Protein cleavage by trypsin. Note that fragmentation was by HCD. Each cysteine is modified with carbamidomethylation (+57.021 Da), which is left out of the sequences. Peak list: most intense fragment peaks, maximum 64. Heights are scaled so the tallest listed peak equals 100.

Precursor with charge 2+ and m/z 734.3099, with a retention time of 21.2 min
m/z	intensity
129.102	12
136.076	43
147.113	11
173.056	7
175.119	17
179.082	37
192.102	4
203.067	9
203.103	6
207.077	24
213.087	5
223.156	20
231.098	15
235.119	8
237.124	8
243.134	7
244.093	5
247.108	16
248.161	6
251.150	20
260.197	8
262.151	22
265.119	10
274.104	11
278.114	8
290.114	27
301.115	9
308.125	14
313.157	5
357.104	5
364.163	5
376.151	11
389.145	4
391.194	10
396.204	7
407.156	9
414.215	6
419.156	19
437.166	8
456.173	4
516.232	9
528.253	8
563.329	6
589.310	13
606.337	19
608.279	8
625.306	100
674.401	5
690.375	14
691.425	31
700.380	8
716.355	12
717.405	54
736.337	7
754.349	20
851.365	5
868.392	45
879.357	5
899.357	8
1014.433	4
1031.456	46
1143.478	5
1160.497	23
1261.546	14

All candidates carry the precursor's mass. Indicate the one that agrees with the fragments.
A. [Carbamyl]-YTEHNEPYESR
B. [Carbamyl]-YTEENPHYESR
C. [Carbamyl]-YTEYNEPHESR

Candidate C. Looking at matched b and y ions, we get 10 for A, 10 for B and 15 for C.

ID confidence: confident
Peak identities: {"imm Y": 136.076, "y1": 175.119, "a1": 179.082, "internal TE-CO": 203.103, "b1": 207.077, "internal TE-H2O": 213.087, "internal TE": 231.098, "internal PH": 235.119, "internal NE": 244.093, "y2": 262.151, "internal YN": 278.114, "b2-H2O": 290.114, "b2": 308.125, "y5²⁺": 313.157, "internal EPH": 364.163, "internal EYN-H2O": 389.145, "y3": 391.194, "internal EYN": 407.156, "b3-H2O": 419.156, "b3": 437.166, "y8²⁺": 516.232, "y4": 528.253, "y5-NH3": 608.279, "y5": 625.306, "y6-H2O": 736.337, "y6": 754.349, "y7-NH3": 851.365, "y7": 868.392, "y8-NH3": 1014.433, "y8": 1031.456, "y9-NH3": 1143.478, "y9": 1160.497, "y10": 1261.546}